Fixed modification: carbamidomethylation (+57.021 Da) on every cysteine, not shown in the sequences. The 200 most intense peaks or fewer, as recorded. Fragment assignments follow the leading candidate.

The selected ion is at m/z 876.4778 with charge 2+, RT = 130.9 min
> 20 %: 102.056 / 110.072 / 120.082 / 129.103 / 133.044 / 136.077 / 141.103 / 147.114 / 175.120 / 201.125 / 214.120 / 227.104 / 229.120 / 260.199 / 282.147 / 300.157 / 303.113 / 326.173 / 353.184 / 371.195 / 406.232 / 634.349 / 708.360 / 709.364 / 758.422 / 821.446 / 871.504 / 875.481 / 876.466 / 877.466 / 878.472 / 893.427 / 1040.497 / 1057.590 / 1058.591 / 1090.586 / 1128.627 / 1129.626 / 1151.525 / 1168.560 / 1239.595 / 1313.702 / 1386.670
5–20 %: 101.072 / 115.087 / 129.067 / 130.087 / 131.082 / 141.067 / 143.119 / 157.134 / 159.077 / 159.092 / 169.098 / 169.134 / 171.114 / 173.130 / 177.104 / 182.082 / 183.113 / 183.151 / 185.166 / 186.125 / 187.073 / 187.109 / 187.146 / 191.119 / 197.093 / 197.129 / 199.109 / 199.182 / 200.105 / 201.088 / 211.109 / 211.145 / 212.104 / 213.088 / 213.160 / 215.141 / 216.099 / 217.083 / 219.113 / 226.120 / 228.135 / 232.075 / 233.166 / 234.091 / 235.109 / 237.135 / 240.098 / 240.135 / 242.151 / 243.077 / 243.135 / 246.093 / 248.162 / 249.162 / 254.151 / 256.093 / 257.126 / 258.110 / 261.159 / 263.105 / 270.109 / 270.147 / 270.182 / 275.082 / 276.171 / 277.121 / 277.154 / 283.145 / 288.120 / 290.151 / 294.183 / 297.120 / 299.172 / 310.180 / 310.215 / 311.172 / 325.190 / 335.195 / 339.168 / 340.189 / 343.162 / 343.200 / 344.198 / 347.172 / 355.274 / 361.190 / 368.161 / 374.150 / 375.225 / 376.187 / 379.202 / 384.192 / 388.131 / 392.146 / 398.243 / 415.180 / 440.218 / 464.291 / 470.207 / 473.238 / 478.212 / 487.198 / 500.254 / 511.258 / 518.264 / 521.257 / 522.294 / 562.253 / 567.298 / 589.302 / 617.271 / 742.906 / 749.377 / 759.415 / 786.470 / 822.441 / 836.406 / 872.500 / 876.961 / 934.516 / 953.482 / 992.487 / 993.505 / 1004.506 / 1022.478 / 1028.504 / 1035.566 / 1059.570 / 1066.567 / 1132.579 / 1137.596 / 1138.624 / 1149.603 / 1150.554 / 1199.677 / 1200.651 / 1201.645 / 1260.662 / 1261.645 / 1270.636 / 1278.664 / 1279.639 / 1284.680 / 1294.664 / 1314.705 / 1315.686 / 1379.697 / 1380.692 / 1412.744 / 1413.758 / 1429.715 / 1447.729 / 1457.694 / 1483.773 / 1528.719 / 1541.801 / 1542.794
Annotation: imm Q (101.072); imm E (102.056); imm W (159.092); y1+ (175.120); a2+ (183.151); b2+ (211.145); b3+ (340.189); y7+ (758.422); y8+ (871.504); y8+ isotope (872.500); y9+ (1057.590); y9+ isotope (1058.591); y10+ (1128.627); y10+ isotope (1129.626); y11+ (1199.677); y12+ (1313.702); y12+ isotope (1314.705); b14-NH3+ (1447.729); y14+ (1541.801); y14+ isotope (1542.794)
Peptide call: IPEVNAAWLGEQGVIR, probability 0.90
Source protein: Acetyltransferase component of pyruvate dehydrogenase complex (LAT1, Q5AGX8)
Residues: 317-332
Order not fixed by the main ion series: I1-P2, G10-I15

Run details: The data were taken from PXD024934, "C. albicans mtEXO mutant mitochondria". Source species: Candida albicans. The digestion used trypsin. The spectra come from LTQ Orbitrap Elite, and fragmentation was by HCD.